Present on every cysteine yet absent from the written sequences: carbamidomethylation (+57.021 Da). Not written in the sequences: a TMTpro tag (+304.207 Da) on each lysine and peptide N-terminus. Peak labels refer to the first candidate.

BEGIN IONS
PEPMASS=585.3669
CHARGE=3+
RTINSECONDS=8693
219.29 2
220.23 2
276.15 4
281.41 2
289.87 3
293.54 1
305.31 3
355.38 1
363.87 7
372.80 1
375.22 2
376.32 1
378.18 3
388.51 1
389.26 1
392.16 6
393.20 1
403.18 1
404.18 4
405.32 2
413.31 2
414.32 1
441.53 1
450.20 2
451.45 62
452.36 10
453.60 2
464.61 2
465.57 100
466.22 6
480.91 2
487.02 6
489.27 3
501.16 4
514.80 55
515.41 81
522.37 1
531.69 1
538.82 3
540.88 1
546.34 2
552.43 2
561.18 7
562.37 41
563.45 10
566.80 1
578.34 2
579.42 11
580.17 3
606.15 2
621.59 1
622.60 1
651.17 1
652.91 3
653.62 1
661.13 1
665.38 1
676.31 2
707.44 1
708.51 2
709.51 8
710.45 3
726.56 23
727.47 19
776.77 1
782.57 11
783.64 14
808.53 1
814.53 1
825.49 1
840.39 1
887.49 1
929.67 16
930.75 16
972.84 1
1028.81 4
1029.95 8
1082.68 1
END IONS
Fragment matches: [(451.45, "y1 +K"), (579.42, "y2 +Q"), (726.56, "y3 +F"), (363.87, "y3^2"), (413.31, "y4^2 +V"), (487.02, "y5^2 +F"), (782.57, "b5"), (929.67, "b6 +F"), (465.57, "b6^2"), (1028.81, "b7 +V"), (514.80, "b7^2"), (562.37, "y2-17"), (709.51, "y3-17"), (452.36, "y1+i"), (563.45, "y2-17+i"), (710.45, "y3-17+i")]
Ranking:
* IAPPVFVFQK (confident, 99%)
PTMs: only the fixed ones; Share of listed intensity explained: 59%; Cleavages seen: 5 of 9; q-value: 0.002; Taxon: Homo sapiens; Precursor neutral mass: 1753.079 Da; Cleavage: one end was not made by the enzyme

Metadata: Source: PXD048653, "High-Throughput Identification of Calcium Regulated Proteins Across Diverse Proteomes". The material is from Homo sapiens. The proteins had been digested by trypsin. Measured on Orbitrap Eclipse (CID). Fragments were measured at unit resolution, so match them within 0.5 m/z.